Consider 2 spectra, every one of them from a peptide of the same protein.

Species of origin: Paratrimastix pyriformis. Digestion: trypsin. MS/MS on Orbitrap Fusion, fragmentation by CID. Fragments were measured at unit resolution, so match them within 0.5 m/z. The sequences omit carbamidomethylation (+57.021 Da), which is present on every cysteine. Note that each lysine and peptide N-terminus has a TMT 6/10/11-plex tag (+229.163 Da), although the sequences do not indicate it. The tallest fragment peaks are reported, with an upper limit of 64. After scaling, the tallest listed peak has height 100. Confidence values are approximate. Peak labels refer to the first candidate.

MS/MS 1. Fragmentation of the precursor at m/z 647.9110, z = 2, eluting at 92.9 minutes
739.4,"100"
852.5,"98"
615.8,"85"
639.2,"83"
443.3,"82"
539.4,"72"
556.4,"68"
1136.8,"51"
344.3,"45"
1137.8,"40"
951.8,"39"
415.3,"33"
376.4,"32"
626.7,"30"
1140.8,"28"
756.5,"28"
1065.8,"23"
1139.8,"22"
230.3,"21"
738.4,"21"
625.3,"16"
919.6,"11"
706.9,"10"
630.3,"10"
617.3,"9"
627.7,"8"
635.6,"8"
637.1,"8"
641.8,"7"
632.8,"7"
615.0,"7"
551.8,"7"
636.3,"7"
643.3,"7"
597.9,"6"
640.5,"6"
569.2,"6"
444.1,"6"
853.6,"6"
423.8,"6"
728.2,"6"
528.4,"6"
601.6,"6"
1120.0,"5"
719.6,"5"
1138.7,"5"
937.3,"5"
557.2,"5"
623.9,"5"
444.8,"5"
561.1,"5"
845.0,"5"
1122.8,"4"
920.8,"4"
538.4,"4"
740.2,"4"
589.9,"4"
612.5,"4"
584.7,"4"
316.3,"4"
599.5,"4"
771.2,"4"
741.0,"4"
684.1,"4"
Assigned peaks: 376.4 [y1 +K], 539.4 [y2 +Y], 739.4 [y4 +SI], 852.5 [y5 +I], 344.3 [b1 +N], 443.3 [b2 +V], 556.4 [b3 +I], 756.5 [b5 +SI], 919.6 [b6 +Y], 538.4 [b3-18], 625.3 [b4-18], 738.4 [b5-18], 316.3 [a1], 415.3 [a2], 528.4 [a3], 639.2 [precursor-18^2], 557.2 [b3 M+1], 740.2 [y4 M+1], 853.6 [y5 M+1]
Peptide call: NVISIYK
Certainty: near certain, 99%

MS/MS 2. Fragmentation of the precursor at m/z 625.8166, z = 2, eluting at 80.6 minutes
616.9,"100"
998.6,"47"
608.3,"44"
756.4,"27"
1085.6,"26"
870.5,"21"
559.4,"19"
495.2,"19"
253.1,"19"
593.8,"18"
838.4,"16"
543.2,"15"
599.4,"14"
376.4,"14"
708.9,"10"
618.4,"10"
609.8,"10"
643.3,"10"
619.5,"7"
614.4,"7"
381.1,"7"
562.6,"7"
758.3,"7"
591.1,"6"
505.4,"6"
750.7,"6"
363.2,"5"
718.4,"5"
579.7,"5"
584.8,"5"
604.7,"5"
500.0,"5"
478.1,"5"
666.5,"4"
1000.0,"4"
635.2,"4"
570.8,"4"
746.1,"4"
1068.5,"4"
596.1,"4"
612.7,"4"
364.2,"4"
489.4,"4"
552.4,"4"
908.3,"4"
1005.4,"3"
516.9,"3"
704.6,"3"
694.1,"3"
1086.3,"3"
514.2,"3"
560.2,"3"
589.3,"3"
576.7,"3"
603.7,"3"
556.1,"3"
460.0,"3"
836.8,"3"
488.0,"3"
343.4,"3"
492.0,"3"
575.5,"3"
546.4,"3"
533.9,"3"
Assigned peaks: 253.1 [y2 +SM(ox)], 381.1 [y3 +Q], 495.2 [y4 +N], 608.3 [y5 +L], 908.3 [y8 +GNE], 514.2 [b3 +IGN], 643.3 [b4 +E], 756.4 [b5 +L], 870.5 [b6 +N], 998.6 [b7 +Q], 1085.6 [b8 +S], 363.2 [y3-18], 1068.5 [b8-17], 616.9 [precursor-18^2]
Peptide call: IGNELNQSM(ox)
Certainty: near certain, 99%

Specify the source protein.
Sterol 4-C-methyltransferase strm-1 (PAPYR_9081, A0ABQ8UBX8).

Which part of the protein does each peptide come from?
IGNELNQSM (153-161), NVISIYK (329-335).

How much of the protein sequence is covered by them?
16 out of 359 residues (4%).